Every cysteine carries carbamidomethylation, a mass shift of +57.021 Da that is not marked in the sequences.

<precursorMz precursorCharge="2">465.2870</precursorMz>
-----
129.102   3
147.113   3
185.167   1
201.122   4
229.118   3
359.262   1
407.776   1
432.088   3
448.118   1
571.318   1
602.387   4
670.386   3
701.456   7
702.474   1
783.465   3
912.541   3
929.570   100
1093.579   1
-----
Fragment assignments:
mz,ion
147.11,y1
359.26,y3
602.39,y5
701.46,y6
407.78,y7^2+
229.12,b2
571.32,b5
670.39,b6
783.47,b7
129.10,y1-H2O
201.12,a2
929.57,prec
Likeliest peptide: DLVKDVIK
Match confidence: 0.99
PTMs: none
Bonds covered: 6 of 7
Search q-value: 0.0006

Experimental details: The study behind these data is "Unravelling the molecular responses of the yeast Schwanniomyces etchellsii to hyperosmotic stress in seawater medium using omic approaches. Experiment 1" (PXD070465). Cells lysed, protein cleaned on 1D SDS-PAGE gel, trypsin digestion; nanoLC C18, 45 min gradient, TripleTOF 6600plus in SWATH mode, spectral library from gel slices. The sample: organism: Schwanniomyces etchellsii; strain: CECT 11406; material: yeast cells. The proteins had been digested by trypsin. Analysis was carried out on TripleTOF 6600+.